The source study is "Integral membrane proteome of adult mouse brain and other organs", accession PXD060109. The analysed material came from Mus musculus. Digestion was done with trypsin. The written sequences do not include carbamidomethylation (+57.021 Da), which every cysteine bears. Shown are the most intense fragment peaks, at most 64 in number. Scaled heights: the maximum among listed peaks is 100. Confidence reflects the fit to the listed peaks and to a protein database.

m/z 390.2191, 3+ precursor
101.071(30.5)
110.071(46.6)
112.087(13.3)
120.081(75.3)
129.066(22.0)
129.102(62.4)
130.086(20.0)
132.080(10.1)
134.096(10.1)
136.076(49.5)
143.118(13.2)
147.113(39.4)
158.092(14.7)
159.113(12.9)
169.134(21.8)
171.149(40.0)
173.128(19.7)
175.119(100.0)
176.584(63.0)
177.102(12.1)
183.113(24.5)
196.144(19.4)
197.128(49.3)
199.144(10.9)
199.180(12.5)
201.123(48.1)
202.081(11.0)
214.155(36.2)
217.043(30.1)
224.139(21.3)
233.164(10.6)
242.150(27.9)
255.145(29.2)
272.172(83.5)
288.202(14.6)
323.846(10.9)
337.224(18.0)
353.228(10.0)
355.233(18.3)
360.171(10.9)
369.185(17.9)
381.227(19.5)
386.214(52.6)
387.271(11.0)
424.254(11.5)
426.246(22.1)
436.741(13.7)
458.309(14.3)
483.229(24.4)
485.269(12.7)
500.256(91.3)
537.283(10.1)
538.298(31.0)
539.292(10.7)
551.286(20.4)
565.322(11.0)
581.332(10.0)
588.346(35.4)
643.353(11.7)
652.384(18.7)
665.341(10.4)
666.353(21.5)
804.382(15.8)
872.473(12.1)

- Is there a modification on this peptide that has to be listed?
  No, nothing to report.

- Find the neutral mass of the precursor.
  1167.635 Da, i.e. (m/z − 1.00728) × 3.

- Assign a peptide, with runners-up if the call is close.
  1) QIISNLNNPR (99%)

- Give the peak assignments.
  * 101.071 = a1
* 112.087 = imm R-NH3
* 158.092 = y1-NH3
* 175.119 = y1
* 214.155 = a2
* 224.139 = b2-H2O
* 242.150 = b2
* 255.145 = y2-NH3
* 272.172 = y2
* 337.224 = b3-H2O
* 355.233 = b3
* 369.185 = y3-NH3
* 386.214 = y3
* 424.254 = b4-H2O
* 483.229 = y4-NH3
* 500.256 = y4
* 538.298 = b5-H2O